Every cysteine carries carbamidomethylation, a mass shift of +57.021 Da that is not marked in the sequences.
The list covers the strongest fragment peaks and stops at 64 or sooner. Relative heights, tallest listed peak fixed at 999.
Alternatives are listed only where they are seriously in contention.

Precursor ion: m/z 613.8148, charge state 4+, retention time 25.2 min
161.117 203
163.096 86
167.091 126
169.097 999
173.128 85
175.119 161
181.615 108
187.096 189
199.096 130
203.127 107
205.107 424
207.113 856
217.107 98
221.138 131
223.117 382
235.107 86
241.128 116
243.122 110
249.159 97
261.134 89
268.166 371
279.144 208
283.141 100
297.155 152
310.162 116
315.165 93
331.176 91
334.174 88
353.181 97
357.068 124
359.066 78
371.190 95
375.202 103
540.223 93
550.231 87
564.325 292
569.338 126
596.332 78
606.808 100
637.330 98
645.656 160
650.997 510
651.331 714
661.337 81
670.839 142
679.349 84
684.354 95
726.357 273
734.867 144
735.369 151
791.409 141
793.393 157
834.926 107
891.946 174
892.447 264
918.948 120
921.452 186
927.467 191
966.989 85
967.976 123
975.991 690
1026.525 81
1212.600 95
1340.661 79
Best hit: SFPAVPANSLQQYKQNDGFGKR
How sure: very high
Could also be: none in contention
Precursor mass error: +0.2 ppm
Matched intensity: 64%
Bonds covered: 14 of 21
From protein: Vitellogenin-1 (Yp1, P02843)
Species: Drosophila melanogaster
Measured neutral mass: 2451.230 Da
Residues the ladder does not order: S1-F2, P3-V5, Y13-K14, G18-K21
Fragment assignments:
169.10,internal-PA
207.11,a_2
651.33,y_17+++ isotope
975.99,y_17++
651.00,y_17+++
268.17,internal-PAV
564.33,y_5
726.36,y_12-NH3++
892.45,y_15++ isotope
927.47,y_16++
921.45,y_8
891.95,y_15++
175.12,y_1
793.39,y_7
297.16,internal-NSL-H2O
735.37,y_12++ isotope
734.87,y_12++
670.84,y_11++
791.41,y_13++
918.95,y_16-NH3++
834.93,y_14++
283.14,internal-PAN
606.81,y_10++
1212.60,y_10
315.17,internal-NSL
331.18,y_6-H2O++
235.11,b_2
966.99,y_17-H2O++
679.35,y_6
661.34,y_6-H2O
1340.66,y_11

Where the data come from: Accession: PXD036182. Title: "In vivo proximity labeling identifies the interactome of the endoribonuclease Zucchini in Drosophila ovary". Source organism: Drosophila melanogaster. Digested with trypsin. Instrument: Orbitrap Eclipse (fragmentation by HCD).